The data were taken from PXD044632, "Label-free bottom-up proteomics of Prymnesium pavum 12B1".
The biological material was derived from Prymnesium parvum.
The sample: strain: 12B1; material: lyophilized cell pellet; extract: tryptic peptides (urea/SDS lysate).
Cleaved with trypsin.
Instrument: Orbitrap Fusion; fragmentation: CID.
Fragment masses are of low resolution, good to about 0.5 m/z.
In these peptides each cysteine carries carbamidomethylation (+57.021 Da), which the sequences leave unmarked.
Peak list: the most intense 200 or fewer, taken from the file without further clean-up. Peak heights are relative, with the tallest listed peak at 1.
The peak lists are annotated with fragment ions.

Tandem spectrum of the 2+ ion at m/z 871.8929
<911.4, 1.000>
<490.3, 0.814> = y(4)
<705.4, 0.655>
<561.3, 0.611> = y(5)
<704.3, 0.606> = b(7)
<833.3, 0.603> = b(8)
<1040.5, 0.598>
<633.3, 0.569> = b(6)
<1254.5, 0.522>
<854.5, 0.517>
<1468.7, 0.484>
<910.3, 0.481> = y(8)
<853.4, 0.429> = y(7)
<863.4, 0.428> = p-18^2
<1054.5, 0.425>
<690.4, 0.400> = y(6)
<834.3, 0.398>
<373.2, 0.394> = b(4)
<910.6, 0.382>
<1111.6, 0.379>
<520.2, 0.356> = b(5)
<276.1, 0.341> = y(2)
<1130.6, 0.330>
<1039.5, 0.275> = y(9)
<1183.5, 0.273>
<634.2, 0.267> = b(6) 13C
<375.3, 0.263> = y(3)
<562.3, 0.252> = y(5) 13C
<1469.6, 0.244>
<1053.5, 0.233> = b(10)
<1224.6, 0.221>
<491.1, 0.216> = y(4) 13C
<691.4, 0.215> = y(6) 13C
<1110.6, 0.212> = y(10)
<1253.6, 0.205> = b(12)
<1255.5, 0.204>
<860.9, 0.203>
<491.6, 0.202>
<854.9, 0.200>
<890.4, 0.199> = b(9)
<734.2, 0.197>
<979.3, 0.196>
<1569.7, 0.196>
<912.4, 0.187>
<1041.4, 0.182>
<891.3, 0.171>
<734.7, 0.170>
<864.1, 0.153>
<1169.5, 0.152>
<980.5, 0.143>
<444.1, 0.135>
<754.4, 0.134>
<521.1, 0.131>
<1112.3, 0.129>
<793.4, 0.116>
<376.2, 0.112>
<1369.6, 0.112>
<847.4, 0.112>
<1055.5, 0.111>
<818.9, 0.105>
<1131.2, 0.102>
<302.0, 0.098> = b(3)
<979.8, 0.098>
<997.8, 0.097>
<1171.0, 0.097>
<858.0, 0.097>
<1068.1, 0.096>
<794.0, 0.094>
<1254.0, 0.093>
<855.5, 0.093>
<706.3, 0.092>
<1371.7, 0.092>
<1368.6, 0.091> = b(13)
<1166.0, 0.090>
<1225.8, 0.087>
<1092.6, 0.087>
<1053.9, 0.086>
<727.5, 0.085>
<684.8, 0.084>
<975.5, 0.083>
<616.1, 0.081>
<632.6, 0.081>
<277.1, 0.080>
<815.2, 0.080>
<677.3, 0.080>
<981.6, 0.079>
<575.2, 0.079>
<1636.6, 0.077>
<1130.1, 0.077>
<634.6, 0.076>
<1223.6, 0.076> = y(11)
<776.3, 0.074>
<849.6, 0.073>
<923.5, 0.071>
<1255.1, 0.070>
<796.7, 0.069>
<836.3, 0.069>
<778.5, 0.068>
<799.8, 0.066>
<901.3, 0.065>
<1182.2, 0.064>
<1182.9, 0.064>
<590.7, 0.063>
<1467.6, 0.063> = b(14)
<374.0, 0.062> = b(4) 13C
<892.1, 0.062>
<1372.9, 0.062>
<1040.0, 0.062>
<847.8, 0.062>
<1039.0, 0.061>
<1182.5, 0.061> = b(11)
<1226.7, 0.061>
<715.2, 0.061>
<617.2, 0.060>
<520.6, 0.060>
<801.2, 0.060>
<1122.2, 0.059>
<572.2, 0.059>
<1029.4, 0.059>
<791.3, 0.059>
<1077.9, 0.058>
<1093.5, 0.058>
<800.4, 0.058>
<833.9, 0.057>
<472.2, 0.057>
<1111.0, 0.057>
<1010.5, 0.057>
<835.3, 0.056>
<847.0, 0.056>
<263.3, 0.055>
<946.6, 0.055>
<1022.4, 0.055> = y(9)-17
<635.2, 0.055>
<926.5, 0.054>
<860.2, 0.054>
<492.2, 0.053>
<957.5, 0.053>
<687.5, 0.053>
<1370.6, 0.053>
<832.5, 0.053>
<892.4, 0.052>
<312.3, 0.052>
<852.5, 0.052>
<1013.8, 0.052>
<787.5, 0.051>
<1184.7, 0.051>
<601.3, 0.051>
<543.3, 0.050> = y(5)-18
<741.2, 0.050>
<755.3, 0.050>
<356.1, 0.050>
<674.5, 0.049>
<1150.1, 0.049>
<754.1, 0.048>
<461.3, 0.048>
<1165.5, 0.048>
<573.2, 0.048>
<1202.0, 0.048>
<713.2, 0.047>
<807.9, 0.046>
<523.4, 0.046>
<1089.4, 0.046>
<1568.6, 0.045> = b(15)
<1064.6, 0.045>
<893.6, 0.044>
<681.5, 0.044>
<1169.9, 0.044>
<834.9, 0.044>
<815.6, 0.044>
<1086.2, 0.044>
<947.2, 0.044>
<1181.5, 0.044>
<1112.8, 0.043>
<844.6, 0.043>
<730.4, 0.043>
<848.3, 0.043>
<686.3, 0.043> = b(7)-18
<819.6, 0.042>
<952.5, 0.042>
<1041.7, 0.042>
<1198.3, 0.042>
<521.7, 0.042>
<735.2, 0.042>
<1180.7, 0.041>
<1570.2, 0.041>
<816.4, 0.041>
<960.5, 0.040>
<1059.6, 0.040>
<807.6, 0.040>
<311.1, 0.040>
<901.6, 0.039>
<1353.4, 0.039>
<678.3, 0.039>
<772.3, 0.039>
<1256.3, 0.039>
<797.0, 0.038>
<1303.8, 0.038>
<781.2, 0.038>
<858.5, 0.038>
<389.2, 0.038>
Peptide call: [Formyl]-SEGAFLAEGYEADVTR (probable, 90%)
Modifications: formylation on the N-terminus | Calculated mass: 1741.7795 Da | Bonds covered: 13 of 15 | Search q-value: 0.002 | Measured neutral mass: 1741.771 Da